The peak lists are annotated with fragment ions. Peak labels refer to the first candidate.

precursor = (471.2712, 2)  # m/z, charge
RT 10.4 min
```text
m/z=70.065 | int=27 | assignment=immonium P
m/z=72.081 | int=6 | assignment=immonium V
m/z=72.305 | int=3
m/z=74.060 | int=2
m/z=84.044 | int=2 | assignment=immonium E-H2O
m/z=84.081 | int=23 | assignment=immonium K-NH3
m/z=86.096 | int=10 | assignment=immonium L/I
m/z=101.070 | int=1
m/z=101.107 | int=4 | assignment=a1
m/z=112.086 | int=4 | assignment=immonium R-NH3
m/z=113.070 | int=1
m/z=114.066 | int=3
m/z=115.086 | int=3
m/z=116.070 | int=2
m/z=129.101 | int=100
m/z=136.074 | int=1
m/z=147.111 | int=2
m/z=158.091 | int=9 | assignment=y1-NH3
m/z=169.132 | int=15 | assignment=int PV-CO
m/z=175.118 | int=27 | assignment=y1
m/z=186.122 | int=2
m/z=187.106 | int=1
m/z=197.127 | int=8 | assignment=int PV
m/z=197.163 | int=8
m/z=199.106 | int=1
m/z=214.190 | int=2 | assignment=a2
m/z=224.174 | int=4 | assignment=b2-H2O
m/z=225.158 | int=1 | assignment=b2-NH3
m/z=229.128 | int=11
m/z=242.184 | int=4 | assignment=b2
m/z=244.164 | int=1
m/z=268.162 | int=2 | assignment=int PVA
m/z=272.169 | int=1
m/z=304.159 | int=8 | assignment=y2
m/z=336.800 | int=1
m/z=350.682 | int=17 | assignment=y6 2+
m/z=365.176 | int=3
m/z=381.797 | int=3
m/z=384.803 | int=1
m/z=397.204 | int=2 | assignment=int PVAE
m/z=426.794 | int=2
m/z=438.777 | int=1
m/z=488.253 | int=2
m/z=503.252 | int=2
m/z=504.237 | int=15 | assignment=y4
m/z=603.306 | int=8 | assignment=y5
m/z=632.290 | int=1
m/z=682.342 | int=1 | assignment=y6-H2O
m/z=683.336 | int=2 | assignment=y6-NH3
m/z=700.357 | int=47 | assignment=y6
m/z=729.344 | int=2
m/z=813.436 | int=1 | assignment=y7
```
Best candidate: KIPVAEER
Certainty: 99%
Monoisotopic mass: 940.5342 Da
Mass error: -6.7 ppm
Matched intensity: 61%
Backbone bonds with an ion: 6 of 7
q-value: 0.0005
Protein: Branched-chain-amino-acid aminotransferase (ilvE, A0A0K2GA12)
Organism: Nitrospira moscoviensis
Neutral mass: 940.528 Da
Order taken from the database: A5-E6

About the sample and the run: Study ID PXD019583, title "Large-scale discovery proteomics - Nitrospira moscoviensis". The biological material was derived from Nitrospira moscoviensis. Recorded for this sample: run type: fraction series; strain: M-1; genome: NZ_CP011801.1; material: cells; medium: NOB mineral salts medium with nitrite; setting: membrane bioreactor, steady state; extract: soluble protein fraction, high pH reversed-phase fractionated; fraction: high pH fraction 1. The proteins underwent trypsin digestion. Data acquired on Q Exactive.